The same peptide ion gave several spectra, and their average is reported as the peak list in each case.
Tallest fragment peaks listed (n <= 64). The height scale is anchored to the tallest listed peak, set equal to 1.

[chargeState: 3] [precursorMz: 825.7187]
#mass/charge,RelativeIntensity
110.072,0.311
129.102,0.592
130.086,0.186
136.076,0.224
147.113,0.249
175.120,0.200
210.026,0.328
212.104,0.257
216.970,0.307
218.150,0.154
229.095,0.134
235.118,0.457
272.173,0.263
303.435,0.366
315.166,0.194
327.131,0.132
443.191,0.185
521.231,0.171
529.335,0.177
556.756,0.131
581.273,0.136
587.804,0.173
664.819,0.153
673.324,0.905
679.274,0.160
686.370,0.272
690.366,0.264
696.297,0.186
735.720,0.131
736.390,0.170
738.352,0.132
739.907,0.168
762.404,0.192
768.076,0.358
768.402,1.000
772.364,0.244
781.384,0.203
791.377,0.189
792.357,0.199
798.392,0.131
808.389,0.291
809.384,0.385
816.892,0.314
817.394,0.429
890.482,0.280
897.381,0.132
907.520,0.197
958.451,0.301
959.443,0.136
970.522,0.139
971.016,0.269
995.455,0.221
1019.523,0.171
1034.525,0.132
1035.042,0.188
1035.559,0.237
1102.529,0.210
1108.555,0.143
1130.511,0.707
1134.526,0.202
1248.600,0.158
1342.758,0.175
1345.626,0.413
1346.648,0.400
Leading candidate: GDLRQSN[+0.9840]GETAPNDESINNMLAK
Confidence: good
Elemental formula: C99H163N31O41S; Cleavages seen: 10 of 22
Identified fragments:
| m/z | ion |
|---|---|
| 673.324 | y12²⁺ |
| 1130.511 | b11 |
| 129.102 | y1-H2O |
| 1345.626 | y12 |
| 1346.648 | y12+i |
| 958.451 | b9 |
| 890.482 | y8 |
| 690.366 | y6 |
| 147.113 | y1 |
| 772.364 | b7 |
| 1102.529 | a11 |
| 1134.526 | y10 |
| 315.166 | internal-SIN |
| 130.086 | y1-NH3 |
| 521.231 | b10-H2O²⁺ |
| 1019.523 | y9 |
| 1248.600 | y11 |
| 218.150 | y2 |
| 664.819 | y12-NH3²⁺ |
| 959.443 | b9+i |
| 327.131 | internal-PND |
| 556.756 | b11-H2O²⁺ |

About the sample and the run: Taxon: Escherichia coli. Fragmentation: HCD.